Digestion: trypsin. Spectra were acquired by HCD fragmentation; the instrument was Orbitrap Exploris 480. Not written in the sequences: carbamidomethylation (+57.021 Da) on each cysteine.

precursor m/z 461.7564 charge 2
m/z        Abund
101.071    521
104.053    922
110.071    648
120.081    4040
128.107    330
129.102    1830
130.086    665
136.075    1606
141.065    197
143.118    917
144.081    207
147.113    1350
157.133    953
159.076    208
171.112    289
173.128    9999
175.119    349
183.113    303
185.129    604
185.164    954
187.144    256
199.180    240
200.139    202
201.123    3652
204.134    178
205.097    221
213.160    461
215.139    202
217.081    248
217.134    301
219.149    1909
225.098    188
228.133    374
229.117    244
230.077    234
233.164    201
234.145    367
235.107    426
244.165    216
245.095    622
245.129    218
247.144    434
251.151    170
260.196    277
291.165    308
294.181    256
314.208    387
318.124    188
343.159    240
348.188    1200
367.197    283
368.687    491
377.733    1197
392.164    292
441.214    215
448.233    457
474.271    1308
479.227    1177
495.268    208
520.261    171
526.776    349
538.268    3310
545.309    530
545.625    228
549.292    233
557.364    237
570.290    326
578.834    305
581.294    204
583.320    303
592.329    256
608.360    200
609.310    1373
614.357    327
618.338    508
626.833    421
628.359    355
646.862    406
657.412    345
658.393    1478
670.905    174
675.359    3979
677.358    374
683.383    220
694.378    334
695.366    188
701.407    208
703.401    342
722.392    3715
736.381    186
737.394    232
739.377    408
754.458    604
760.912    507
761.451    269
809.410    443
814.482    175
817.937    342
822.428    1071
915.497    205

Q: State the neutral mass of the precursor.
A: 921.498 Da = 2 × (m/z − 1.00728).

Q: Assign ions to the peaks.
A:
m/z 147.113: y1
m/z 294.181: y2
m/z 441.214: y3
m/z 538.268: y4
m/z 609.310: y5
m/z 722.392: y6
m/z 201.123: b2
m/z 314.208: b3
m/z 129.102: y1-H2O
m/z 130.086: y1-NH3
m/z 520.261: y4-H2O
m/z 545.309: y5-CH4SO
m/z 658.393: y6-CH4SO
m/z 183.113: b2-H2O
m/z 173.128: a2
m/z 157.133: int LA-CO
m/z 185.129: int LA
m/z 185.164: int VL-CO
m/z 213.160: int VL
m/z 245.095: int PM(ox)
m/z 392.164: int PM(ox)F
m/z 104.053: M immonium
m/z 120.081: F immonium

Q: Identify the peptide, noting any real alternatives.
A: TVLAPM(ox)FK
Confidence: 99%
Apparently also in the isolation window: VFGGILCR [z=2] - y1 175.119, b2 247.144, y3 448.233, b5 474.271, y5 618.338, y6 675.359, y7 822.428